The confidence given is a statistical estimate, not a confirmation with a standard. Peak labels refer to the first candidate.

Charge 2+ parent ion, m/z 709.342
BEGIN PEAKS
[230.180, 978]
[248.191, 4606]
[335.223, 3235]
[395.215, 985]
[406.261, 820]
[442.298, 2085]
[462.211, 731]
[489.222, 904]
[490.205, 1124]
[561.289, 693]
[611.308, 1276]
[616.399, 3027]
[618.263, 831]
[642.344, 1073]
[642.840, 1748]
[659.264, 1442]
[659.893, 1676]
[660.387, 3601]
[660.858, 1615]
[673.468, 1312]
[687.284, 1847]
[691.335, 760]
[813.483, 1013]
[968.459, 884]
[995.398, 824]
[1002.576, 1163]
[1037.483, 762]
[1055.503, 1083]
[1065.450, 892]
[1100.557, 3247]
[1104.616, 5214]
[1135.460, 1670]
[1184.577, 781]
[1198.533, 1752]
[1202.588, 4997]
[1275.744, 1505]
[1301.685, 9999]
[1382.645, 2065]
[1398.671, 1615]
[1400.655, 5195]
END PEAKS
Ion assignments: 248.19 -> y_2 +PK(+4) | 335.22 -> y_3 +S | 406.26 -> y_4 +A | 616.40 -> y_6 +PL | 1202.59 -> y_11 | 230.18 -> y_2-18 | 813.48 -> y_8-98 | 1104.62 -> y_11-98 | 1184.58 -> y_11-18 | 489.22 -> b_5-18 | 490.21 -> b_5-17 | 618.26 -> b_6-17 | 995.40 -> b_9-17 | 1065.45 -> b_10-18
ID: QSPGHQS(ph)PLASPK(+4), 99%
Modified residues: phosphorylation on S7 and a SILAC label on K13
Share of listed intensity explained: 36%
Cleavages seen: 5 of 12
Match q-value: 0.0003
Source protein: Zinc finger protein 687 (ZNF687, Q8N1G0)
Residues whose order the peaks leave open: Q1-S2, P3-S7, P8-L9, P12-K13

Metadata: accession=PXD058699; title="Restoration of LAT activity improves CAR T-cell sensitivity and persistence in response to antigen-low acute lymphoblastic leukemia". The sample was taken from Homo sapiens. Proteolysis was carried out with trypsin. For these measurements the instrument was Q Exactive HF-X. Fragment m/z values are singly charged equivalents where a charge could be assigned, and as recorded otherwise.